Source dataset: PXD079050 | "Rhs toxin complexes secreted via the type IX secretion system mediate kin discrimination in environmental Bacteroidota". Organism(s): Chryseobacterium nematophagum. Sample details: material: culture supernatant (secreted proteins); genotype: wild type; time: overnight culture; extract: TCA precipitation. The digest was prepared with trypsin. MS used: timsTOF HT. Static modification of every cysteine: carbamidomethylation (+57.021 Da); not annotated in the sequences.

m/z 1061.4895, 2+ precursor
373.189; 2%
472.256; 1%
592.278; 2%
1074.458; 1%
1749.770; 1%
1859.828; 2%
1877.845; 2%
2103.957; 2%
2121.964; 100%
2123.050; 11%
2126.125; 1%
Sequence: MIQVFDGEKGYFDQ(deam)MGQK
Assignment confidence: low
Alternative assignments: MIQVFDGEKGYFDQMGQ(deam)K [low]
Precursor neutral mass: 2120.964 Da
Labelled peaks for the leading candidate: 592.278 = y5, 1074.458 = y9, 1749.770 = y15, 1877.845 = y16 +Q, 373.189 = b3 +MIQ, 472.256 = b4 +V, 1859.828 = y16-H2O, 2121.964 = precursor